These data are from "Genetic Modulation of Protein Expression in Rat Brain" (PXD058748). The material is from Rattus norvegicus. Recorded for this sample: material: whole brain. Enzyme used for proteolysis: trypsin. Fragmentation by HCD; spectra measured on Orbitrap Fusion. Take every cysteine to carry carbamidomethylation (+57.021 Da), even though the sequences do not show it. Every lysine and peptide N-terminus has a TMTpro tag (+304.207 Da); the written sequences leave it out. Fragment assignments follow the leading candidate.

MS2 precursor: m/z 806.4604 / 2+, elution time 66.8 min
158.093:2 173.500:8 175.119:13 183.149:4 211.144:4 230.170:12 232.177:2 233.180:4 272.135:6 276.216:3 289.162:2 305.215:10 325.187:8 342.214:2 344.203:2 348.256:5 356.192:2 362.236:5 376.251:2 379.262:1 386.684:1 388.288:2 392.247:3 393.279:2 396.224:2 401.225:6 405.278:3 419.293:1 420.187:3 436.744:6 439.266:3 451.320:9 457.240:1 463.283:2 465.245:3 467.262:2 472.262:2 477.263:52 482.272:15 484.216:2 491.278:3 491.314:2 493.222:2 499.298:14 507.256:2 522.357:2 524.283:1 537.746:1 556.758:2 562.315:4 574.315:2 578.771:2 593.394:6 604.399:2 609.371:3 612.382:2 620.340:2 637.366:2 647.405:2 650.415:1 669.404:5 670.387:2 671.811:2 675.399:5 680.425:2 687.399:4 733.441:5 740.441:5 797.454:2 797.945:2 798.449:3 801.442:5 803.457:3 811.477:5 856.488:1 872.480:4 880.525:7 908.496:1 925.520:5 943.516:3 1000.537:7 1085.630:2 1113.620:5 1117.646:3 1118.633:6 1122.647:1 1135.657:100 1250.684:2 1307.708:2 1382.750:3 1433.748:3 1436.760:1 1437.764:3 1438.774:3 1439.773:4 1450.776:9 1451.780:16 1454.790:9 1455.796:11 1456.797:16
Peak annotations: y(1)-17 (158.09) | y(1) (175.12) | internal PL-28 (183.15) | internal PL (211.14) | y(2)-17 (272.14) | y(2) (289.16) | tag ion (305.22) | internal PLN (325.19) | b(1) (362.24) | internal PLNA (396.22) | internal PLNAA (467.26) | b(2) (477.26) | y(4)-17 (482.27) | y(4) (499.30) | internal PLNAAG (524.28) | b(3) (574.32) | y(5) (612.38) | y(6) (669.40) | b(4) (687.40) | y(7) (740.44) | precursor-18(2+) (797.45) | precursor-17(2+) (797.95) | precursor-17(2+)+i (798.45) | b(5) (801.44) | y(8) (811.48) | b(6) (872.48) | y(9)-17 (908.50) | y(9) (925.52) | b(7) (943.52) | b(8) (1000.54) | a(9) (1085.63) | b(9) (1113.62) | y(11)-17 (1118.63) | y(11) (1135.66) | y(12) (1250.68)
First choice: GDPLNAAGLPLNR (0.99)
Elemental formula: C64[13C]7H119N19[15N]2O21 | Calculated monoisotopic mass: 1610.9065 Da | Matched intensity: 56% | Bonds covered: 11 of 12 | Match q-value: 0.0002 | Order taken from the database: P10-L11